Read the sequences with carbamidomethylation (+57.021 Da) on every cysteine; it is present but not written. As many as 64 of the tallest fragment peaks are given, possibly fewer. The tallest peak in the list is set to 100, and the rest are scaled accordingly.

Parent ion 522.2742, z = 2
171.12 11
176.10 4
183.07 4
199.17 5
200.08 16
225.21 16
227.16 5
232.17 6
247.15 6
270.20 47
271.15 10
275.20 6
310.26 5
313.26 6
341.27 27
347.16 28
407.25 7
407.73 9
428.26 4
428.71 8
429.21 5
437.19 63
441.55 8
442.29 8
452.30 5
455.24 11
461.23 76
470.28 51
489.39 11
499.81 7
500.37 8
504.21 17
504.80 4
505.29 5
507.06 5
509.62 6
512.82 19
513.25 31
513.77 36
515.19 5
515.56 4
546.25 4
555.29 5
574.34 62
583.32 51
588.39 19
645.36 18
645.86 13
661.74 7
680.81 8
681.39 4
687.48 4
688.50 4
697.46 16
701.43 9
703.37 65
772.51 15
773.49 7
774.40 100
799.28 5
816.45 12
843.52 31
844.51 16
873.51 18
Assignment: GLVAEINN[+0.9840]GR (prob. 95%)
Mods: deamidation on N8
Formula: C43H74N14O16
Calculated mass: 1042.5407 Da
Error: -6.6 ppm
Backbone bonds with an ion: 7 of 9
Protein match: Uncharacterized protein (AB1Y20_023070, A0AB34JC28)
Protein positions: 211-220
Precursor neutral mass: 1042.534 Da
Ion assignments: 171.12 is b2, 232.17 is y2, 270.20 is b3, 313.26 is a4, 341.27 is b4, 347.16 is y3, 437.19 is y8 2+, 442.29 is a5, 452.30 is b5-H2O, 461.23 is y4, 470.28 is b5, 513.77 is parent-H2O 2+, 574.34 is y5, 583.32 is b6, 697.46 is b7, 703.37 is y6, 774.40 is y7, 873.51 is y8

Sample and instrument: Sample organism: Prymnesium parvum. Sample details: strain: 12B1; material: lyophilized cell pellet; extract: tryptic peptides (urea/SDS lysate). Peptides were produced with trypsin as the protease. The spectra come from Orbitrap Fusion, and fragmentation was by CID. Fragments were measured at unit resolution, so match them within 0.5 m/z.